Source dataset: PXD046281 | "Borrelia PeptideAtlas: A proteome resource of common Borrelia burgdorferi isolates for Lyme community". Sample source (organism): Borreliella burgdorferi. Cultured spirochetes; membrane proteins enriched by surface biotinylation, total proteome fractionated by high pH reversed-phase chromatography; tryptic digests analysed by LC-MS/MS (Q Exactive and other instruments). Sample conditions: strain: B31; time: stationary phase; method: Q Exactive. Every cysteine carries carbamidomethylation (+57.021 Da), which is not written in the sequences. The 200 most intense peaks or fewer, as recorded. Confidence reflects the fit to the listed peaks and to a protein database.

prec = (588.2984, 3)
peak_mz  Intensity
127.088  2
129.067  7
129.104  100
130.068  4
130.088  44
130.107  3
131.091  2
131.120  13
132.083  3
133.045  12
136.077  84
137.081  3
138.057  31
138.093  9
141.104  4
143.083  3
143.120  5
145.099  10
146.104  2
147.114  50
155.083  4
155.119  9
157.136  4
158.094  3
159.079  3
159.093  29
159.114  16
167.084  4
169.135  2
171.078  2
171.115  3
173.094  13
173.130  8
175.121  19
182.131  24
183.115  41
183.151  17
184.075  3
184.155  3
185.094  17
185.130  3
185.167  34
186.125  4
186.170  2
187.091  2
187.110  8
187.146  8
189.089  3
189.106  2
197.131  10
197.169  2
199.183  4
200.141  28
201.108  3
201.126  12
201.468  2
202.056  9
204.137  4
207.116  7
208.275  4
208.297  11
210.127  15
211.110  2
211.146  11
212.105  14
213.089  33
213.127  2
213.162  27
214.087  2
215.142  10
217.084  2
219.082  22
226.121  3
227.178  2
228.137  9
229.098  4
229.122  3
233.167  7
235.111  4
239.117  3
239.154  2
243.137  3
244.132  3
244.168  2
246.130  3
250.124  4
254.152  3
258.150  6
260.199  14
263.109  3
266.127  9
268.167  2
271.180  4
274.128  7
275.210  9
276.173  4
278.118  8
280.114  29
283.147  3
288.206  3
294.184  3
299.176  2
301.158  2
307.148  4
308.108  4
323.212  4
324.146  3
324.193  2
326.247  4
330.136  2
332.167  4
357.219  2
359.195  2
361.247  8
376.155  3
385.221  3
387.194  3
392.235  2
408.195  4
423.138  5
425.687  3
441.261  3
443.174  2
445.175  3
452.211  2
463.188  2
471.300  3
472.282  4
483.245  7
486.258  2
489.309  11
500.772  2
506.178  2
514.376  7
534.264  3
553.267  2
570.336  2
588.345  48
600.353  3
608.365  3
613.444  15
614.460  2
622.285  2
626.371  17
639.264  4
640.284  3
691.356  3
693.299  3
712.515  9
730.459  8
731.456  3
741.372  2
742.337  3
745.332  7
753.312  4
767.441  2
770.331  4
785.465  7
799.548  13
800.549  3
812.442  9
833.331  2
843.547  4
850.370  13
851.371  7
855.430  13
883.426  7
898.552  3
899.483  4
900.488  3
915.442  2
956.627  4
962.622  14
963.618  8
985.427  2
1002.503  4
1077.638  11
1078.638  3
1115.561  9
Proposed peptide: QVLCFDTSWHQTIK
Match confidence: firm
PTMs: only the fixed ones
Bond coverage: 10 of 13
Precursor neutral mass: 1761.873 Da
Residues the ladder does not order: Q1-V2, L3-F5
Peak annotations:
- 147.114: y1+
- 260.199: y2+
- 361.247: y3+
- 489.309: y4+
- 626.371: y5+
- 812.442: y6+
- 899.483: y7+
- 500.772: y8++
- 1115.561: y9+
- 228.137: b2+
- 129.104: y1-H2O+
- 130.088: y1-NH3+
- 471.300: y4-H2O+
- 472.282: y4-NH3+
- 608.365: y5-H2O+
- 210.127: b2-H2O+
- 211.110: b2-NH3+
- 323.212: b3-H2O+
- 324.193: b3-NH3+
- 483.245: b4-H2O+
- 200.141: a2+
- 423.138: CFD internal
- 452.211: WHQ internal
- 133.045: imm(C(cam))
- 159.093: imm(W)
- 130.107: y1-H2O+ 13C
- 131.091: y1-NH3+ 13C
- 900.488: y7+ 13C